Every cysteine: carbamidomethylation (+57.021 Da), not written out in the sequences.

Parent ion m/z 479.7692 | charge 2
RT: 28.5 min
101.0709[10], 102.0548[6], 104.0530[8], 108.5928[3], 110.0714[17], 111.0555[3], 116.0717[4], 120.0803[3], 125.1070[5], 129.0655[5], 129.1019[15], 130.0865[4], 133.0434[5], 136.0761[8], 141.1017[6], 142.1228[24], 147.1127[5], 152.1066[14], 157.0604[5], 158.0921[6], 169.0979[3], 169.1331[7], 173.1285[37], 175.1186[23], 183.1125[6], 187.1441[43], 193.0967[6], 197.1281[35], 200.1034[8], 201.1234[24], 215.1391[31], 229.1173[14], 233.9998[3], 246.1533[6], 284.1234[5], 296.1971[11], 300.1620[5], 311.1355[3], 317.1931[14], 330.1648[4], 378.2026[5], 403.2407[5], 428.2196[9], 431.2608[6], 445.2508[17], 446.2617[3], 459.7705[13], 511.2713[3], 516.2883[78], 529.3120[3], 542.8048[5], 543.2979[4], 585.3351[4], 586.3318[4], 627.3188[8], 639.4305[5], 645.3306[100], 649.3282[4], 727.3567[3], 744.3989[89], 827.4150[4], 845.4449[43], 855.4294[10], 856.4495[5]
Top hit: LTVEAQAAR
Probability: 99%
Modified residues: none
Calculated mass: 957.5243 Da
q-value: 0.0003
Observed mass: 957.524 Da
Assigned peaks:
* 175.1186 = y1
* 246.1533 = y2
* 317.1931 = y3
* 445.2508 = y4
* 516.2883 = y5
* 645.3306 = y6
* 744.3989 = y7
* 845.4449 = y8
* 215.1391 = b2
* 158.0921 = y1-NH3
* 627.3188 = y6-H2O
* 197.1281 = b2-H2O
* 296.1971 = b3-H2O
* 187.1441 = a2
* 173.1285 = int. TV-CO
* 183.1125 = int. TV-H2O
* 200.1034 = int. AQ
* 201.1234 = int. TV
* 229.1173 = int. VE
* 330.1648 = int. TVE
* 101.0709 = imm. Q
* 102.0548 = imm. E

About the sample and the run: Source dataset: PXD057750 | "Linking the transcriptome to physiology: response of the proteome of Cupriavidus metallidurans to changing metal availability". Organism of origin: Cupriavidus metallidurans CH34. The sample: medium: Tris-buffered mineral salt medium with sodium gluconate. The digest was prepared with trypsin. Instrument: Orbitrap Exploris 480 (fragmentation by HCD).